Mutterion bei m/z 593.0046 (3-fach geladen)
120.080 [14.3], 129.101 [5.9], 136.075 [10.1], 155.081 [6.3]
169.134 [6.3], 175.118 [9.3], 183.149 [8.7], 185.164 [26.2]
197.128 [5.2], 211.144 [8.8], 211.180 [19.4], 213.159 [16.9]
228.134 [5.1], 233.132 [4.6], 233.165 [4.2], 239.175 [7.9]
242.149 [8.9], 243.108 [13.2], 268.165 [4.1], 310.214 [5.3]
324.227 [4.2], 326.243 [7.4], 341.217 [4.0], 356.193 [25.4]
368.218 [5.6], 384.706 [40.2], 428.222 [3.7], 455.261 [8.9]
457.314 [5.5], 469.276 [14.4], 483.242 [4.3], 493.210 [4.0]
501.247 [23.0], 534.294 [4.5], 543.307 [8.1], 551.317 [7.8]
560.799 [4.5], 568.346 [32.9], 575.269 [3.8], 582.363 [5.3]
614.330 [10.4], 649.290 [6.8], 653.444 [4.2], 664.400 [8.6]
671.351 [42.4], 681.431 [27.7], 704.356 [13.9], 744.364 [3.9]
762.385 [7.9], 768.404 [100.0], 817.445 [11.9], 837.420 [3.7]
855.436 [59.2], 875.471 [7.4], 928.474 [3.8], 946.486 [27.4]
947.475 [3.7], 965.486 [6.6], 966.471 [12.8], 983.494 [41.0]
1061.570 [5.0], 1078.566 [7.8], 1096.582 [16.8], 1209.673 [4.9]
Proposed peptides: {"IVINQILQSPGIYYR": "confident, 99%"}
Cleavages seen: 11 of 14 | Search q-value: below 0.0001 | Source protein: DNA-directed RNA polymerase subunit beta (rpoB, D5MAK7) | Position in protein: 121-135 | Organism: Pisum sativum | Precursor neutral mass: 1775.992 Da | Residues the ladder does not order: I1-V2, N4-Q5
Annotation:
175.118 → y1
501.247 → y3
614.330 → y4
671.351 → y5
768.404 → y6
384.706 → y6++
855.436 → y7
428.222 → y7++
983.494 → y8
1096.582 → y9
1209.673 → y10
213.159 → b2
326.243 → b3
568.346 → b5
681.431 → b6
837.420 → y7-H2O
965.486 → y8-H2O
966.471 → y8-NH3
483.242 → y8-H2O++
1078.566 → y9-H2O
551.317 → b5-NH3
664.400 → b6-NH3
185.164 → a2
155.081 → internal PG
228.134 → internal IN
242.149 → internal QI
243.108 → internal NQ
268.165 → internal PGI
356.193 → internal INQ
455.261 → internal VINQ
469.276 → internal INQI
136.075 → Y immonium

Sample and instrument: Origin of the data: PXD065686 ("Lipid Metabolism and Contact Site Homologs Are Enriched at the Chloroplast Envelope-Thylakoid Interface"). This one is from Lathyrus oleraceus. The sample: material: chloroplast membrane fraction; extract: sucrose gradient membrane fraction, in-gel tryptic digest. Enzymatic digestion was performed using trypsin. Spectra were acquired on Orbitrap Eclipse.